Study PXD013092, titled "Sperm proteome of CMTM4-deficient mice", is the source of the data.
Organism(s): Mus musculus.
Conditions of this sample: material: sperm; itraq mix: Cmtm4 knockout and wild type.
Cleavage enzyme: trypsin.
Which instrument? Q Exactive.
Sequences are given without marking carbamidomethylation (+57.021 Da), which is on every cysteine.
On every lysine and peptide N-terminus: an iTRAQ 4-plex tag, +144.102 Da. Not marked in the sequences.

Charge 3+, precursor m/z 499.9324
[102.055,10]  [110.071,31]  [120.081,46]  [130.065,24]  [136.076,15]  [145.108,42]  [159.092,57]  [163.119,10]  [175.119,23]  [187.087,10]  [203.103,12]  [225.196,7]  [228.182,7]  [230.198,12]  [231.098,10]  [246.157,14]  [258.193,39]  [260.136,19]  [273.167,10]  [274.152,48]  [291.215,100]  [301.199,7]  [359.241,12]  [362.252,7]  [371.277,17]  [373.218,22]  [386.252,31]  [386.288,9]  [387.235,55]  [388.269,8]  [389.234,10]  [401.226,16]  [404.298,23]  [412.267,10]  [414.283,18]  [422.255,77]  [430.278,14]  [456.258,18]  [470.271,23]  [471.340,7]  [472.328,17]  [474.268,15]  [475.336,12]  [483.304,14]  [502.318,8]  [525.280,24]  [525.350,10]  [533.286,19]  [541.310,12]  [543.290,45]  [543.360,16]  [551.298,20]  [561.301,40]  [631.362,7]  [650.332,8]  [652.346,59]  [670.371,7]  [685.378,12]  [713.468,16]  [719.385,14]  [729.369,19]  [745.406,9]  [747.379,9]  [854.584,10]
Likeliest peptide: DLTSWVTEMK - 99%
Modifications: only the fixed ones; Formula: C61[13C]6H108N14[15N]2O20S; Share of listed intensity explained: 43%; Bond coverage: 9 of 9; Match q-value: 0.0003; Taxon: Mus musculus; Observed mass: 1496.775 Da; Order taken from the database: none
Peaks accounted for: 291.215 y_1 | 422.255 y_2 | 551.298 y_3 | 652.346 y_4 | 260.136 b_1 | 373.218 b_2 | 474.268 b_3 | 561.301 b_4 | 747.379 b_5 | 533.286 y_3-H2O | 456.258 b_3-H2O | 543.290 b_4-H2O | 729.369 b_5-H2O | 719.385 a_5 | 102.055 Imm-E | 159.092 Imm-W | 145.108 whole tag